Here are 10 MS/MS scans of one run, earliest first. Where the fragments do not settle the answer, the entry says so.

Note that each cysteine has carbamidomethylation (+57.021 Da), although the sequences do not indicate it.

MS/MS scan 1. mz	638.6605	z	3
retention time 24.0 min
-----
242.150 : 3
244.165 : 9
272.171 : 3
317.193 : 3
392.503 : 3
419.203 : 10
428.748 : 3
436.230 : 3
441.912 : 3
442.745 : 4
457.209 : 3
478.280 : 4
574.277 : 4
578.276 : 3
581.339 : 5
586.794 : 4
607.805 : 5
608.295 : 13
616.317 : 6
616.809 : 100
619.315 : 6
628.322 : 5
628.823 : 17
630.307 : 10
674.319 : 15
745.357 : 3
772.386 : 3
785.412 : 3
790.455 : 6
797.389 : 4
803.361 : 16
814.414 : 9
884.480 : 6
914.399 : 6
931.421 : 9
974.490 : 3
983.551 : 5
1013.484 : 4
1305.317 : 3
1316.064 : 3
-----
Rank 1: GKQKVEDVVQEGGNEAAR (confidence 0.90)
Peak identities: y3+ 317.193; b8++ 442.745; y9-H2O++ 457.209; y7+ 674.319; b7+ 785.412; y8+ 803.361; b8+ 884.480; y9-NH3+ 914.399; y9+ 931.421; b9+ 983.551

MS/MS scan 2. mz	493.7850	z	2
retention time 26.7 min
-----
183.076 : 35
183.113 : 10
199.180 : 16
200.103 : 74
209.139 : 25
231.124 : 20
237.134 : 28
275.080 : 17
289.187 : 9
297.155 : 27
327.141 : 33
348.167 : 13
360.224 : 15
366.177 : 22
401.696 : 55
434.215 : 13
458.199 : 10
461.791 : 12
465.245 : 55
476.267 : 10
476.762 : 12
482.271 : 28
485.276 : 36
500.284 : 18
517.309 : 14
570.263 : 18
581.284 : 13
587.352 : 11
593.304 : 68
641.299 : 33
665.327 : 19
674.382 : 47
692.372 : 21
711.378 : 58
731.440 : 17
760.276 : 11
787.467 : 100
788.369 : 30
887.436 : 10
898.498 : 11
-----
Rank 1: AQISNIAAAK (confidence 0.99)
Peak identities: b2-NH3+ 183.076; b2+ 200.103; y3+ 289.187; y4+ 360.224; precursor-NH3++ 485.276; y6+ 587.352; y7+ 674.382; y8+ 787.467; y9-NH3+ 898.498

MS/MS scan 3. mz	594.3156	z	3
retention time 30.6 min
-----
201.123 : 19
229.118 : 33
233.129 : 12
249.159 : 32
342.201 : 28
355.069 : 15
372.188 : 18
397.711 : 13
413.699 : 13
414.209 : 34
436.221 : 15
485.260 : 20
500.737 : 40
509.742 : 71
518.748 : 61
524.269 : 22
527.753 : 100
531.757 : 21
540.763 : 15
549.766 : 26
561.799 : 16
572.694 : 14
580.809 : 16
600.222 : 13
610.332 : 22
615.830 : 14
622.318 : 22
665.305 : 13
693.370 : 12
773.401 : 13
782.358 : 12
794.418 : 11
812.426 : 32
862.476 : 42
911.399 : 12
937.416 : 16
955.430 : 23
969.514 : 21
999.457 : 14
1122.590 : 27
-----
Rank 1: RADAPVTTPHIAFQEK (confidence 0.90)
Peak identities: b8-H2O++ 397.711; b4+ 414.209; y8++ 485.260; b6+ 610.332; b12++ 615.830; y5+ 622.318; b7-H2O+ 693.370; b8-H2O+ 794.418; b8+ 812.426; y8+ 969.514

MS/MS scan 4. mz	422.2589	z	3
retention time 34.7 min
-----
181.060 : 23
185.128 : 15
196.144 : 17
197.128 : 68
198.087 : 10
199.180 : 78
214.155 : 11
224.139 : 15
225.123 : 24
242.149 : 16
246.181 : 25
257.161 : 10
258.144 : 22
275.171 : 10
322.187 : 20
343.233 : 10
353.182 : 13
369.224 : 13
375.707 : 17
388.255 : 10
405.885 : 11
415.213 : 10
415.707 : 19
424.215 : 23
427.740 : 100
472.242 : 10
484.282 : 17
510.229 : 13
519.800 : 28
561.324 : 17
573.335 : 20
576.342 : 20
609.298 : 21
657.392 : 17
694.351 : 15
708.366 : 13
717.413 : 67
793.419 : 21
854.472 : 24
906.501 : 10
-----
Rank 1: LIALHGVSEVVK (confidence 0.99)
Peak identities: int IA 185.128; a2+ 199.180; y2+ 246.181; y6-NH3++ 322.187; y8++ 427.740; y9++ 484.282; y10++ 519.800; y5+ 561.324; y11++ 576.342; y7+ 717.413; y8+ 854.472

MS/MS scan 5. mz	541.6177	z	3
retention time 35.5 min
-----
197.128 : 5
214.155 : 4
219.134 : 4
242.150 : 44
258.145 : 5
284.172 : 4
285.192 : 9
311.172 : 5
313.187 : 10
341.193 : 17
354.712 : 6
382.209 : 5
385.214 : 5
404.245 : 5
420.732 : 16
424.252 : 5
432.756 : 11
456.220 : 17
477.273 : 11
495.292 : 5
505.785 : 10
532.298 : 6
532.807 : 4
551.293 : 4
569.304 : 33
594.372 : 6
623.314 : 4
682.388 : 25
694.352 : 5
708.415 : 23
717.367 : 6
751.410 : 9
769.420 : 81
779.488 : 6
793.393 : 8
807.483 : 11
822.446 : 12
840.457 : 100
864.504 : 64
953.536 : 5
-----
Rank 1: GDRFQLLTESEVTK (confidence 0.60)
Peak identities: b6+ 717.367; y7+ 793.393

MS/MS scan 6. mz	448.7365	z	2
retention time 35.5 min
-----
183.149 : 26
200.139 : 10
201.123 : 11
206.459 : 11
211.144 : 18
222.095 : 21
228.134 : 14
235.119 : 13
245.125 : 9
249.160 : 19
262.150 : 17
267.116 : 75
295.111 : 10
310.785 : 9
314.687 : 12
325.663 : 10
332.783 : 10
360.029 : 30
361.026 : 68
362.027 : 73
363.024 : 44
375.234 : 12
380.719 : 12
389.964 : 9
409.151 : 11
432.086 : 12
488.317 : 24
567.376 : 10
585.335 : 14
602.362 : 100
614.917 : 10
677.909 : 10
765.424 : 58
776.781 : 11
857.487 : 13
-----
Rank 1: MYNLLSR (confidence 0.99)
Peak identities: int NL-CO 200.139; int LS 201.123; int NL 228.134; y2-NH3+ 245.125; y2+ 262.150; a2+ 267.116; b2+ 295.111; y3+ 375.234; b3+ 409.151; y4+ 488.317; y5-NH3+ 585.335; y5+ 602.362; y6+ 765.424

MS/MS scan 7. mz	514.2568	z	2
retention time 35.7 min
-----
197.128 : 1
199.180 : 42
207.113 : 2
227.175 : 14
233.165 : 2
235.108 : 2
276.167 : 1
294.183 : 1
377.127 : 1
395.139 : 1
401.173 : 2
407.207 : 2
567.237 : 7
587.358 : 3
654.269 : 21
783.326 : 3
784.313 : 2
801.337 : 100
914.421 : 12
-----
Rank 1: IIFSCMTR (confidence 0.99)
Peak identities: a2+ 199.180; int FS-CO 207.113; b2+ 227.175; int FS 235.108; y2+ 276.167; int FSC-H2O 377.127; int FSC 395.139; y6++ 401.173; y3+ 407.207; y4+ 567.237; y5+ 654.269; y6-H2O+ 783.326; y6-NH3+ 784.313; y6+ 801.337; y7+ 914.421

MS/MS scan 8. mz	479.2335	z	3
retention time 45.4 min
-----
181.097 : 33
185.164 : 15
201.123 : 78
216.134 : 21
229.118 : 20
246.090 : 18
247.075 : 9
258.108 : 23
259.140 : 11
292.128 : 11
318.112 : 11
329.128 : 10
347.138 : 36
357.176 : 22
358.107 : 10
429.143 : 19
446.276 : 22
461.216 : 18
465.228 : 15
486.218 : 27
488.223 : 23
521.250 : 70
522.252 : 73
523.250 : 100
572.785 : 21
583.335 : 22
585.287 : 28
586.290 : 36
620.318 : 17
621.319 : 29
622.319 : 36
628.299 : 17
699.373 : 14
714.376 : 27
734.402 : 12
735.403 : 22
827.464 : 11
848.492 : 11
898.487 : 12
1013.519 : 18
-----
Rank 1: YQMDALMHWLK (confidence 0.99)
Peak identities: b2+ 292.128; y3+ 446.276; y9++ 572.785; y4+ 583.335; y10-NH3++ 628.299; y5+ 714.376; y6+ 827.464; y7+ 898.487; y8+ 1013.519

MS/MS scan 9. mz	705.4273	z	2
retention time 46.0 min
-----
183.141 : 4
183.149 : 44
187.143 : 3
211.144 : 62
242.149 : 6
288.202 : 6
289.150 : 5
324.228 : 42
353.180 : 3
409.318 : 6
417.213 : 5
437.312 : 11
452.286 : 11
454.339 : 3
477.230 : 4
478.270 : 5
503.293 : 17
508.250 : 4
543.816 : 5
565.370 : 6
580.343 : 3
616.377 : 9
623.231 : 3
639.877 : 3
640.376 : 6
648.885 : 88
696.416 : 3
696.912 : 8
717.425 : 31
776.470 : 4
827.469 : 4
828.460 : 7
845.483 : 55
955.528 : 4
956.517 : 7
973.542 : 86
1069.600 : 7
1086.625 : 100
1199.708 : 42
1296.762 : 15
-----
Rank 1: IPILQQTLSQLR (confidence 0.99)
Peak identities: a2+ 183.149; b2+ 211.144; int LQ 242.149; y2+ 288.202; b3+ 324.228; a4+ 409.318; b4+ 437.312; int PILQ 452.286; y8-H2O++ 478.270; y4+ 503.293; y9++ 543.816; b5+ 565.370; int PILQQ 580.343; y5+ 616.377; y11-H2O++ 639.877; y11-NH3++ 640.376; y11++ 648.885; precursor-H2O++ 696.416; precursor-NH3++ 696.912; y6+ 717.425; b7-H2O+ 776.470; y7-H2O+ 827.469; y7-NH3+ 828.460; y7+ 845.483; y8-H2O+ 955.528; y8-NH3+ 956.517; y8+ 973.542; y9-NH3+ 1069.600; y9+ 1086.625; y10+ 1199.708; y11+ 1296.762

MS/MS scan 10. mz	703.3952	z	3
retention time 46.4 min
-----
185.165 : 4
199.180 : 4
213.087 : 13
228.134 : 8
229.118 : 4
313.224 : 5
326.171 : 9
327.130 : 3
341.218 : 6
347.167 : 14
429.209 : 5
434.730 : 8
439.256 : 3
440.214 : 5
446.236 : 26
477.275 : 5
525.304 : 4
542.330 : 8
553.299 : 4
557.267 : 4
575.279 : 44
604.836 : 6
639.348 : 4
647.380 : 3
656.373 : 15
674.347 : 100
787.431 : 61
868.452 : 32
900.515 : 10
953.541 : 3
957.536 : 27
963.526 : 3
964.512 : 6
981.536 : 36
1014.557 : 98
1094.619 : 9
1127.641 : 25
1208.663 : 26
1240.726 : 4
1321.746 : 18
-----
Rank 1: VKNTVNPDIIGGLIVEVGDR (confidence 0.99)
Peak identities: int PD 213.087; int IGG 228.134; int DI 229.118; int PDI 326.171; int NPD 327.130; int IIGG 341.218; y3+ 347.167; y4-NH3+ 429.209; b8++ 434.730; int PDII 439.256; int NPDI 440.214; y4+ 446.236; b5-NH3+ 525.304; b5+ 542.330; int PDIIGG 553.299; y5-H2O+ 557.267; y5+ 575.279; b12++ 604.836; b6-NH3+ 639.348; b6+ 656.373; y6+ 674.347; y7+ 787.431; b8+ 868.452; y8+ 900.515; a9+ 953.541; y9+ 957.536; b9-H2O+ 963.526; b9-NH3+ 964.512; b9+ 981.536; y10+ 1014.557; b10+ 1094.619; y11+ 1127.641; b12+ 1208.663; y12+ 1240.726; b13+ 1321.746

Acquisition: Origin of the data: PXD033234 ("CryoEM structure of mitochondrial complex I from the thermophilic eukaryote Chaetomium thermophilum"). organism=Thermochaetoides thermophila. Recorded for this sample: material: purified mitochondrial complex I. The enzyme used for digestion was trypsin. Recorded with HCD fragmentation (instrument: Orbitrap Fusion Lumos).